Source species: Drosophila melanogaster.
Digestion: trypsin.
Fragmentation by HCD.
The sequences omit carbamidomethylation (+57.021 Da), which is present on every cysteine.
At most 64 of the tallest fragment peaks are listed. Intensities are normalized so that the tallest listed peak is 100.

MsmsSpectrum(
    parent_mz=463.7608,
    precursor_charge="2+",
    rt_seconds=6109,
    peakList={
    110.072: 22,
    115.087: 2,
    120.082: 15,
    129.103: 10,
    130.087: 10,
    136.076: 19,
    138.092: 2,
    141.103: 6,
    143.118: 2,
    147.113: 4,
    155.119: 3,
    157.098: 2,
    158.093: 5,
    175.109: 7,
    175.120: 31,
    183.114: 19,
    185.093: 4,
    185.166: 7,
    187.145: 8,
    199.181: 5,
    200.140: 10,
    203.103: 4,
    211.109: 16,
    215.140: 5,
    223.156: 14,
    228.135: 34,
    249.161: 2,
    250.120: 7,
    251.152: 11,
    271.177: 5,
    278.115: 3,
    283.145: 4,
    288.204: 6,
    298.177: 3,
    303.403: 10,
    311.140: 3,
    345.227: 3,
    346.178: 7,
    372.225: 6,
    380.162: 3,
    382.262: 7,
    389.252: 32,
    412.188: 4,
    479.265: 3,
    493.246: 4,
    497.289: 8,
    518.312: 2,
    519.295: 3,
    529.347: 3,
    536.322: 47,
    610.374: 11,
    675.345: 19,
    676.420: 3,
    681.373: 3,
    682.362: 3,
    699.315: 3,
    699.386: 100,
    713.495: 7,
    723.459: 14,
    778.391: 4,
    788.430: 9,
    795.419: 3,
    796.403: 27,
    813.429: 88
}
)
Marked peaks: y5 at 699.39; y6 at 813.43; y4 at 536.32; b2 at 228.14; y3 at 389.25; y1 at 175.12; y6-NH3 at 796.40; immonium Y at 136.08; b2-NH3 at 211.11; immonium F at 120.08; a2 at 200.14; int TL-CO at 187.15; int NY-CO at 250.12; y3-NH3 at 372.23; y2 at 288.20; y1-NH3 at 158.09; int TL at 215.14; y2-NH3 at 271.18; int YF-CO at 283.15; int YFT at 412.19; y5-NH3 at 682.36; y4-NH3 at 519.30; int YF at 311.14; y5-H2O at 681.37; y6-H2O at 795.42; int NY at 278.12; y4-H2O at 518.31
Leading candidate: INYFTLR
Probability correct: 0.99
Mods: none
Calculated monoisotopic mass: 925.5022 Da
Error: +5.3 ppm
Bond coverage: 6 of 6
Organism: Drosophila melanogaster
Observed mass: 925.507 Da
Residues the ladder does not order: none